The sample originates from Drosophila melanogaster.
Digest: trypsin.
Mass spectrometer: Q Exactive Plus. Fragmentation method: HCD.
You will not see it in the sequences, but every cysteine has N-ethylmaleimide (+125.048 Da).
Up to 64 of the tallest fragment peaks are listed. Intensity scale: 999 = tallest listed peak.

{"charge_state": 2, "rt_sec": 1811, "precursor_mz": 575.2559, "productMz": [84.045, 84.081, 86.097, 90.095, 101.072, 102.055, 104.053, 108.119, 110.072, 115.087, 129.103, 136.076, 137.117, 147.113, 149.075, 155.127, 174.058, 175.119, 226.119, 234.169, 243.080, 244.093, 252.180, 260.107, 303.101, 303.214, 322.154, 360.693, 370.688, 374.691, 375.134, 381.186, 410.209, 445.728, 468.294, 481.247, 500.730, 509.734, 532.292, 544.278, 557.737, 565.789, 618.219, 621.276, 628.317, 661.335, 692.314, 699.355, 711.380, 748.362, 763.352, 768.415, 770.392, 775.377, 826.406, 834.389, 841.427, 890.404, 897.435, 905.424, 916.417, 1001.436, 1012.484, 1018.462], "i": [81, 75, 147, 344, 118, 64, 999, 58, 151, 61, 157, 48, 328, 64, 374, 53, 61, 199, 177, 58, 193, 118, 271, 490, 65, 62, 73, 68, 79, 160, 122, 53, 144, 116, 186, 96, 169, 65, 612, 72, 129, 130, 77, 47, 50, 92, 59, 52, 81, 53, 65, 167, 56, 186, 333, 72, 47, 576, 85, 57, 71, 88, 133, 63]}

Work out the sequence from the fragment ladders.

Neutral precursor mass: 1148.497 Da, from m/z 575.2559 at charge 2+.

Starting from water plus a proton (19.018), the y series reads from the C-terminus:
y1 175.119: +156.101 = R
y2 322.154: +147.035 = M(+15.99)
y4 532.292: +210.138 = a gap (could be L/I + P, in either order)
y5 661.335: +129.043 = E
y6 775.377: +114.042 = N
y7 890.404: +115.027 = D
y8 1018.462: +128.058 = Q
Last y -> MH+ (whole peptide): 131.04 = M

Take a proton (1.007) as the start and read the b series from the N-terminus:
b2 260.107: +259.100 = a gap (could be M + Q, in either order)
b3 375.134: +115.027 = D
b5 618.219: +243.085 = a gap (could be D + Q, or E + N, or G + W, in either order)

Reading, N- to C-terminus: MQDNE<gap 210.138>M[+15.9949]R (unresolved stretches are given as masses).

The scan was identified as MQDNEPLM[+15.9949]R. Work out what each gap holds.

210.138: PL, 210.137 by calculation
Whole peptide: calculated 1148.495 Da, measured 1148.497.

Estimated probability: 99%
Peak labels:
imm E-H2O: 84.045
imm L/I: 86.097
imm Q: 101.072
imm E: 102.055
imm M: 104.053
y1+: 175.119
b2-NH3+: 243.080
internal QD: 244.093
b2+: 260.107
y2+: 322.154
b3+: 375.134
y4-CH4SO+: 468.294
y8-H2O++: 500.730
y8++: 509.734
y4+: 532.292
b5+: 618.219
y5+: 661.335
y6-CH4SO+: 711.380
y6+: 775.377
y7-CH4SO+: 826.406
y7+: 890.404
y8-NH3+: 1001.436
y8+: 1018.462